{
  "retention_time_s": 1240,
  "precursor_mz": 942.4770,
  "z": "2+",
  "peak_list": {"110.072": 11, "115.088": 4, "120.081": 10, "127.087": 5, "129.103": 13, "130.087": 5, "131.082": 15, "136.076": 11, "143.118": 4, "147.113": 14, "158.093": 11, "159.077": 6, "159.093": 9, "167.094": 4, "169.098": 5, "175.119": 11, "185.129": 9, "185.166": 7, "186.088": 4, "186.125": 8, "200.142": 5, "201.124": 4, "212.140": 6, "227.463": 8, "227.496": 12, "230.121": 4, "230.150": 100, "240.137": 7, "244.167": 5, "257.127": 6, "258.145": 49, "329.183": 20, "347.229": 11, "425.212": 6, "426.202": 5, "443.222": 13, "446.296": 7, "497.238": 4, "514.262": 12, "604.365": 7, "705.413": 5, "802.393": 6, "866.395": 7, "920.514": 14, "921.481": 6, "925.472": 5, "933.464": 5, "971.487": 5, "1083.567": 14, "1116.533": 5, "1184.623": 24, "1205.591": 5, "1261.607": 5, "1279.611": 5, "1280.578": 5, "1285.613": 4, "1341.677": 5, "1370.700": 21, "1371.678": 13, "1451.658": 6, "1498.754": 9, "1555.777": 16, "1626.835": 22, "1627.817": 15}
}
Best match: (+57.02)-TVAGGAWTYNTTSAVTVK
Estimated confidence: 60%
Peak annotations: y1-H2O at 129.103, y1-NH3 at 130.087, a1 at 131.082, immonium Y at 136.076, y1 at 147.113, b1 at 159.077, immonium W at 159.093, internal-AGG at 186.088, internal-VT at 201.124, a2 at 230.150, b2-H2O at 240.137, b2 at 258.145, b3 at 329.183, y3 at 347.229, b5-H2O at 425.212, b5 at 443.222, y4 at 446.296, b6 at 514.262, y6 at 604.365, y7 at 705.413, y9 at 920.514, prec-H2O²⁺ at 933.464, y10 at 1083.567, y11 at 1184.623, b12 at 1280.578, y12 at 1370.700, y14 at 1498.754, y15 at 1555.777, y16 at 1626.835

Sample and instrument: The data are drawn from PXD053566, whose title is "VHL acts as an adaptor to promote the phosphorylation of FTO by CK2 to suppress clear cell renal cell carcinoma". Organism: Homo sapiens. Peptides separated by nano-LC and analysed on a Q Exactive HF-X with nanospray ESI; full scan m/z 350-1500 at 60000 resolution, top-40 HCD MS/MS at 15000 resolution, NCE 27%. Digestion enzyme: trypsin. Fragmentation method: HCD.